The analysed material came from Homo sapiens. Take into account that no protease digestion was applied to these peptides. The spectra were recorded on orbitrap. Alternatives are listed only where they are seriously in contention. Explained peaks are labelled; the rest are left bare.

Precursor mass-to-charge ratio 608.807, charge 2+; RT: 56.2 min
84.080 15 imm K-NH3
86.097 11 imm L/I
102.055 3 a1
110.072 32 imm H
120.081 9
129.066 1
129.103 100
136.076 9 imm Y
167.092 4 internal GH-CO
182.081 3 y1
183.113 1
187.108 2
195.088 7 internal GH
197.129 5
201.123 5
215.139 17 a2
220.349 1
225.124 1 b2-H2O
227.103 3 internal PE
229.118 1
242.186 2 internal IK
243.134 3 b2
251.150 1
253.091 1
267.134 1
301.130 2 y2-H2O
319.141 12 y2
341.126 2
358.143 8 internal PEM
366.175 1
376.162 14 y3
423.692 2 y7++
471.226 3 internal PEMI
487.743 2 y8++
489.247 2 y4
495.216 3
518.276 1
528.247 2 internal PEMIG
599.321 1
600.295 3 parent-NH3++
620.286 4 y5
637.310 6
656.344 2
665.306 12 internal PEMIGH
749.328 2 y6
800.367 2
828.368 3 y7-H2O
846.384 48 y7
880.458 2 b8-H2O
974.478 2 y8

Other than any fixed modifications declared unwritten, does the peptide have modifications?
No modifications to list.

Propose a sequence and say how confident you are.
EIKPEMIGHY (prob. 0.99)

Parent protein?
Small ribosomal subunit protein uS19 (RPS15, P62841), residues 106 to 115.

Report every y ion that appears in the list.
y1, y2, y3, y4, y5, y6, y7 and y8.